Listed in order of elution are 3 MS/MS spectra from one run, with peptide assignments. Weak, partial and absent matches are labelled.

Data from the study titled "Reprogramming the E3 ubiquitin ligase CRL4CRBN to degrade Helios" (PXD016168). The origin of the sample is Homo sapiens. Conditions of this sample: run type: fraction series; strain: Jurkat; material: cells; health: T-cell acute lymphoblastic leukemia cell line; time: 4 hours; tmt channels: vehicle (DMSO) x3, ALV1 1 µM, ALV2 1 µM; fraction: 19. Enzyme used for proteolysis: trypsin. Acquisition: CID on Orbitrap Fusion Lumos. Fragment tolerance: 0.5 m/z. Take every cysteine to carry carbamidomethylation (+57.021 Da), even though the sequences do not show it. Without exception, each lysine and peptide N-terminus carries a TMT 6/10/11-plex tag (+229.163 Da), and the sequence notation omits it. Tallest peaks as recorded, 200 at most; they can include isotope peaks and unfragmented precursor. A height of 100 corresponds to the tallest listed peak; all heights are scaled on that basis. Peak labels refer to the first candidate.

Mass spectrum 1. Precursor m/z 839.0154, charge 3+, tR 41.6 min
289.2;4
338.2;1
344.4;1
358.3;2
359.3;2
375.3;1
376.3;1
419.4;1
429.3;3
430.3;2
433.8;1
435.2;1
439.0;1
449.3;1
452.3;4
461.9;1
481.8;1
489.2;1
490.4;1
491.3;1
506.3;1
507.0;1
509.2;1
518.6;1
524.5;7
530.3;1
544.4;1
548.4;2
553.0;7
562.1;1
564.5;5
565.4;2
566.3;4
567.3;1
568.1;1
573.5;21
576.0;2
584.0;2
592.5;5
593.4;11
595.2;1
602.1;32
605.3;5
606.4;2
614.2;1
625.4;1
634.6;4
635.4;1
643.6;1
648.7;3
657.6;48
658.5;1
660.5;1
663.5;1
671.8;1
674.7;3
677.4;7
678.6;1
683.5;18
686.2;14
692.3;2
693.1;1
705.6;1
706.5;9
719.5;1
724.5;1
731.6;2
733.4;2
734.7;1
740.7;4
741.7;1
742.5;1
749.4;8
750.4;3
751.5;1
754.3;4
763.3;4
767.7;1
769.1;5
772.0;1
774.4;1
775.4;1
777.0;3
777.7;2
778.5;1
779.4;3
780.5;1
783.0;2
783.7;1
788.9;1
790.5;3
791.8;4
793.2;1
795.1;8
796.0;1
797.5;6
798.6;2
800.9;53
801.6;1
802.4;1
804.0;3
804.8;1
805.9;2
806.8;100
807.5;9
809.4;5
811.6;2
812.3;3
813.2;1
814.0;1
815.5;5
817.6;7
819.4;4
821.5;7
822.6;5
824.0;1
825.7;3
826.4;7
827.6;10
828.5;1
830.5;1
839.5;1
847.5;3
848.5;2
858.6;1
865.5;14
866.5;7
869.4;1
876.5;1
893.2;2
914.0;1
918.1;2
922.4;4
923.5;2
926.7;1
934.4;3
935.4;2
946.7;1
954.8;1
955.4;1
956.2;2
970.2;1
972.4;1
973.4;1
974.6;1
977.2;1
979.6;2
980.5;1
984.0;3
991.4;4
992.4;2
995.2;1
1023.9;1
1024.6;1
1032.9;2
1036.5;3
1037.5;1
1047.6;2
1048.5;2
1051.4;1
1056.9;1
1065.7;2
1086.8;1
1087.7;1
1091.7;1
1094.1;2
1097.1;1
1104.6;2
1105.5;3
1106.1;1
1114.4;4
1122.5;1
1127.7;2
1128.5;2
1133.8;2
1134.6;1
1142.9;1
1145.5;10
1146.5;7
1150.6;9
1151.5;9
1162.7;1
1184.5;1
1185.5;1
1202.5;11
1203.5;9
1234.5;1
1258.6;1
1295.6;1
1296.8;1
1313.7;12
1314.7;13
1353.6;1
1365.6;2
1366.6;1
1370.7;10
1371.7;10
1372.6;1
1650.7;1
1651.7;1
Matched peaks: no assignments
Call: not identified

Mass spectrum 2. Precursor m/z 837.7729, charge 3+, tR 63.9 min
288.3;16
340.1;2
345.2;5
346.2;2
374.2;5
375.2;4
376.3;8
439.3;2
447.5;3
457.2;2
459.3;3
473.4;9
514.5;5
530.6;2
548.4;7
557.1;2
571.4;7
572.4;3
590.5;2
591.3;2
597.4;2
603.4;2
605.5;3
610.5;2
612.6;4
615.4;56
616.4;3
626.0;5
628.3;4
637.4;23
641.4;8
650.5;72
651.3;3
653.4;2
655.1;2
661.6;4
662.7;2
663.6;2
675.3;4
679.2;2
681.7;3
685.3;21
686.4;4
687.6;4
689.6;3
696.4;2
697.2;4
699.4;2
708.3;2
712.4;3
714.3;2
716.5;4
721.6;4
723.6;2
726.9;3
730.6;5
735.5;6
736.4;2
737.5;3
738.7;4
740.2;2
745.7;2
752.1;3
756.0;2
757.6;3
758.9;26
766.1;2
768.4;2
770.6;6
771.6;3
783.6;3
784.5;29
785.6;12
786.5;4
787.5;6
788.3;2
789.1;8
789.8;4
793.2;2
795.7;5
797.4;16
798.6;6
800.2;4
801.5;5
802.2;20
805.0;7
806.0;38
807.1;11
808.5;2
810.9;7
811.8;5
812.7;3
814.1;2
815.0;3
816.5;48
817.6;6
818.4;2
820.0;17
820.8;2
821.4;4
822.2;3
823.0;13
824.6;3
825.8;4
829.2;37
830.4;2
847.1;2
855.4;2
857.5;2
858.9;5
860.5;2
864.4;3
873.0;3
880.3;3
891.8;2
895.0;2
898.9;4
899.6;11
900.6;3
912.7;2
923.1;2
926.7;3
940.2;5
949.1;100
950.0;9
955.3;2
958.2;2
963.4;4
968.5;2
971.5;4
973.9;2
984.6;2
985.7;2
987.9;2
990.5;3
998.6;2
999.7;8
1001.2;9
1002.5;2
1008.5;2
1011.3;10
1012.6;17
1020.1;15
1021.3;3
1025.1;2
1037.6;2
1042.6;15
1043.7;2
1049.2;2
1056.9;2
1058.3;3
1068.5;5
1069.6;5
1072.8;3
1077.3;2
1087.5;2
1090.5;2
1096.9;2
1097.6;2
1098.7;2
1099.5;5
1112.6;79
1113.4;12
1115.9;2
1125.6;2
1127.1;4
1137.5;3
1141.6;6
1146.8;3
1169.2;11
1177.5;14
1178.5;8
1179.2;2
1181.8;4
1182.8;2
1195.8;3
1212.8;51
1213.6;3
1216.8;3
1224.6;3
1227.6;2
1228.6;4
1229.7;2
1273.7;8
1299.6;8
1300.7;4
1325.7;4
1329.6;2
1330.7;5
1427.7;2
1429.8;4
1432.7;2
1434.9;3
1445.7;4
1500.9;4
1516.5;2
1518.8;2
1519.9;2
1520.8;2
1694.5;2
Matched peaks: 288.3: y2; 374.2: b2; 473.4: b3; 514.5: y4; 615.4: y5; 616.4: y5 isotope; 641.4: y11-H2O++ or y17-H2O+++; 650.5: y11++; 712.4: y6-H2O; 899.6: b7; 900.6: b7 isotope; 949.1: b16++; 999.7: b17++; 1011.3: y18-H2O++; 1020.1: y18++; 1042.6: y9; 1043.7: y9 isotope; 1112.6: b19++; 1169.2: b20++; 1212.8: b10; 1213.6: b10 isotope
Call: GSVVNVNPTN[Deamidated]TRPQSDTPEIR
P(correct): 0.90
Alternative assignments: GSVVNVN[Deamidated]PTNTRPQSDTPEIR, 0.05
Localization is not certain.
Precursor error: +1.6 ppm | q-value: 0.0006

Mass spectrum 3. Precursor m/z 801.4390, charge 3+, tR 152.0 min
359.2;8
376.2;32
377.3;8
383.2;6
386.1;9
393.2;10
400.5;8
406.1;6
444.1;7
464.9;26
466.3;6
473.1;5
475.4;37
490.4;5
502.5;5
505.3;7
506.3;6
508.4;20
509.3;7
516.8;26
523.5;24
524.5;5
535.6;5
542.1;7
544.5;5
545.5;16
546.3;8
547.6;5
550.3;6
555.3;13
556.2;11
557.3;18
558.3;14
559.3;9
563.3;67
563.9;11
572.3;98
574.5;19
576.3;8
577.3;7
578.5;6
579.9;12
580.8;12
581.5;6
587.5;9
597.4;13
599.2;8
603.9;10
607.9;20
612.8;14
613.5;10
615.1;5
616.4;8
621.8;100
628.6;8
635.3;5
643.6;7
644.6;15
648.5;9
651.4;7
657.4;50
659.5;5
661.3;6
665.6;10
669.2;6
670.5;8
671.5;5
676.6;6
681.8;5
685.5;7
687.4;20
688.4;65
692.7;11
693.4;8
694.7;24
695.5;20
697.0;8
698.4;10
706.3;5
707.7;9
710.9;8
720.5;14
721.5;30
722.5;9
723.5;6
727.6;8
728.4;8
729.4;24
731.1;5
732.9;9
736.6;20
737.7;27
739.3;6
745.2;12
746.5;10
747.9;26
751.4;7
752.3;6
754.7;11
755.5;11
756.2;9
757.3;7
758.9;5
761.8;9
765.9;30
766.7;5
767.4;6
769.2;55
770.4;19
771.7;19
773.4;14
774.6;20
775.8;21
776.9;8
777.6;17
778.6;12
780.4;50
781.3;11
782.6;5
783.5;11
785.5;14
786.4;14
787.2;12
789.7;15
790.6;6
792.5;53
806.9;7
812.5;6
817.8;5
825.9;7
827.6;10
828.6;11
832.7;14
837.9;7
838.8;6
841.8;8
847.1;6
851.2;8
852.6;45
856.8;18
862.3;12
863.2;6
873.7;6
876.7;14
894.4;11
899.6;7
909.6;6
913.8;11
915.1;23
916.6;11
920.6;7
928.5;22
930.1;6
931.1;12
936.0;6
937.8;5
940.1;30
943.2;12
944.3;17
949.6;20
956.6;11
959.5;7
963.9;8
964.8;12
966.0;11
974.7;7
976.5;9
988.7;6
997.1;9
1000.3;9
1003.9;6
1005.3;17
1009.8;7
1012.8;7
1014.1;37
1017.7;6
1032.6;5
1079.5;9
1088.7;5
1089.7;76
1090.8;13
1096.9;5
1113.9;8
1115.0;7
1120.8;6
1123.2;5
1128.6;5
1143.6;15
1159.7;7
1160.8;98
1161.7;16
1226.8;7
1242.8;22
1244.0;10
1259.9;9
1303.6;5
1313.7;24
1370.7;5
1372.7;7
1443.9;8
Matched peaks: 376.2: y1; 377.3: y1 isotope; 464.9: b6++; 475.4: y2; 572.3: b8++; 574.5: y3; 621.8: b9++; 657.4: b10++; 670.5: b4; 694.7: y11++; 721.5: y4; 722.5: y4 isotope; 727.6: b12++; 852.6: y5; 915.1: b15++; 928.5: b6; 949.6: y6; 964.8: b16++; 1014.1: b17++; 1032.6: y7; 1089.7: y8; 1090.8: y8 isotope; 1143.6: b8; 1160.8: y9; 1161.7: y9 isotope; 1242.8: y10-NH3 or b9; 1259.9: y10; 1313.7: b10; 1370.7: b11
Call: GHVFEESQVAGT[Dehydrated]PMFVVK
P(correct): 0.85
Alternative assignments: none of these, 0.15
Precursor error: +3.4 ppm | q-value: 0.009